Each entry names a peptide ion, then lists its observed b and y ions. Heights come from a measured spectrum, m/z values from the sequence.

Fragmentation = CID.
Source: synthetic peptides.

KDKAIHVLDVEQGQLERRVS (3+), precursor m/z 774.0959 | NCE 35
-----
(244.129 30) b2
(259.164 20) y4++
(361.219 20) y3
(372.224 30) b3
(396.740 20) b7++
(443.261 40) b4
(444.257 20) y7++
(453.282 40) b8++
(510.795 40) b9++
(517.320 80) y4
(536.797 90) y9++
(556.345 100) b5
(560.330 20) b10++
(601.318 30) y10++
(624.851 40) b11++
(646.363 40) y5
(650.852 410) y11++
(688.880 120) b12++
(693.404 570) b6
(708.365 140) y12++
(717.391 70) b13++
(759.447 80) y6
(764.908 1000) y13++
(781.420 30) b14++
(792.473 50) b7
(814.442 230) y14++
(837.962 20) b15++
(882.971 890) y15++
(887.506 20) y7
(902.484 70) b16++
(905.557 50) b8
(939.513 260) y16++
(944.527 60) y8
(975.032 620) y17++
(980.534 40) b17++
(1020.584 110) b9
(1039.079 250) y18++
(1058.585 20) b18++
(1072.586 10) y9
(1096.593 370) y19++
(1108.119 20) b19++
(1119.652 20) b10
(1201.628 30) y10
(1248.695 50) b11
(1300.697 20) y11
-----

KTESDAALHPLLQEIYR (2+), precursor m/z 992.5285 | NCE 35
-----
(338.182 10) y2
(451.266 30) y3
(561.251 90) b5
(580.309 40) y4
(584.827 20) y9++
(632.289 30) b6
(638.848 30) b12++
(702.878 10) b13++
(703.326 70) b7
(708.367 70) y5
(712.406 30) y12++
(769.920 30) y13++
(813.436 90) y14++
(816.410 220) b8
(821.452 80) y6
(877.957 110) y15++
(905.473 40) b16++
(928.481 230) y16++
(934.536 40) y7
(953.469 610) b9
(1031.588 1000) y8
(1050.521 20) b10
(1163.605 40) b11
(1168.647 580) y9
(1276.690 50) b12
(1281.731 200) y10
(1352.769 100) y11
(1404.748 30) b13
(1423.806 210) y12
(1533.791 30) b14
(1538.833 30) y13
(1625.865 20) y14
(1646.875 10) b15
(1809.938 30) b16
-----

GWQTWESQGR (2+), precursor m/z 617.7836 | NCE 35
-----
(232.140 190) y2
(244.108 240) b2
(360.199 150) y3
(372.167 230) b3
(381.680 30) y6++
(432.204 10) y7++
(447.231 700) y4
(473.214 300) b4
(496.233 640) y8++
(576.274 1000) y5
(589.273 80) y9++
(659.294 240) b5
(762.353 590) y6
(788.336 390) b6
(863.401 940) y7
(875.368 90) b7
(991.459 320) y8
(1003.427 190) b8
(1060.448 50) b9
-----

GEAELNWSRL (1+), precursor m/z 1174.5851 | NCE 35
-----
(561.314 44) y4
(614.278 29) b6
(675.357 132) y5
(788.441 559) y6
(800.357 29) b7
(917.484 29) y7
(988.521 1000) y8
(1043.490 265) b9
-----

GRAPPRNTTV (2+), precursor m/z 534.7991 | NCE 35
-----
(214.130 500) b2
(219.134 100) y2
(285.167 250) b3
(318.190 200) b6++
(375.212 250) b7++
(382.220 100) b4
(392.719 550) y7++
(425.736 200) b8++
(428.238 100) y8++
(476.260 350) b9++
(506.288 50) y9++
(590.326 50) y5
(635.374 50) b6
(687.378 200) y6
(784.431 1000) y7
(855.468 950) y8
-----

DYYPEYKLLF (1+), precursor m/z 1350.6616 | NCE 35
-----
(442.161 20) b3
(520.349 50) y4
(668.256 40) b5
(683.413 80) y5
(831.320 200) b6
(909.508 260) y7
(959.415 80) b7
(1072.571 880) y8
(1185.583 1000) b9
(1235.635 120) y9
-----

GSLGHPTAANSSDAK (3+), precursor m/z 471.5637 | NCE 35
-----
(145.061 30) b2
(218.150 80) y2
(258.145 20) b3
(311.146 50) y6++
(346.664 30) y7++
(361.185 20) b8++
(396.704 160) b9++
(420.209 50) y4
(452.225 60) b5
(453.725 130) b10++
(481.233 60) y10++
(497.241 30) b11++
(507.241 90) y5
(549.762 20) y11++
(578.273 410) y12++
(598.271 110) b13++
(621.284 150) y6
(633.789 10) b14++
(634.815 1000) y13++
(692.321 20) y7
(721.363 40) b8
(763.358 10) y8
(792.400 40) b9
(961.458 20) y10
-----